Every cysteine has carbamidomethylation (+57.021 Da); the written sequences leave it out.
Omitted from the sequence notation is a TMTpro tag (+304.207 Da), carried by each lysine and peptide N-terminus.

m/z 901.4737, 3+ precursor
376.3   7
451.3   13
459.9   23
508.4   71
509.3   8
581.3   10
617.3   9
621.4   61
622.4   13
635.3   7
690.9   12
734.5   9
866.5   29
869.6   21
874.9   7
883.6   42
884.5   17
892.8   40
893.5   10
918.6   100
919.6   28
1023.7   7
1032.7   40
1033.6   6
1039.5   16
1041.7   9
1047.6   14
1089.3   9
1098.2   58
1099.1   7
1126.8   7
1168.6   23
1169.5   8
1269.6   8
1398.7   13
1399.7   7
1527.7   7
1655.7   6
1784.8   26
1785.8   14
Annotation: 376.3 b1+; 451.3 y1+; 459.9 y6++; 508.4 y2+; 509.3 y2+ isotope; 617.3 b4-H2O+; 621.4 y3+; 622.4 y3+ isotope; 690.9 b11-H2O++; 734.5 y4+; 869.6 b6+; 883.6 b14-H2O++; 892.8 b14++; 918.6 y6+; 919.6 y6+ isotope; 1032.7 b17-H2O++; 1039.5 b8+; 1041.7 b17++; 1047.6 y7+; 1089.3 b18-H2O++; 1098.2 b18++; 1126.8 b19++; 1168.6 b9+; 1169.5 b9+ isotope; 1269.6 b10+; 1398.7 b11+; 1399.7 b11+ isotope; 1527.7 b12+; 1655.7 b13+; 1784.8 b14+; 1785.8 b14+ isotope
Possible identities:
#1 AATSSM(+15.99)GLETEEQEPSIIGK: 99%
PTMs: oxidation on M6
Elemental formula: C102[13C]14H194N24[15N]4O42S
Theoretical neutral mass: 2701.3977 Da
Matched intensity: 88%
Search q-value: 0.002
Protein: Protein-glutamine gamma-glutamyltransferase E (TGM3, Q08188)
Residues: 467-486
Protein's organism: Homo sapiens

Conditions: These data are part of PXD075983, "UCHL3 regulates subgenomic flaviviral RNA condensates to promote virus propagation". Origin (species): Homo sapiens. The sample: strain: HEK293; material: streptavidin pulldown of cell lysate; extract: biotinylated proteins (BASU proximity labelling, streptavidin enrichment); mixed conditions: ZIKV sfRNA-BoxB or control RNA motif, Zika virus or mock infection. The digestion used trypsin. Spectra from Q Exactive HF, fragmentation method CID. Fragments were measured at unit resolution, so match them within 0.5 m/z.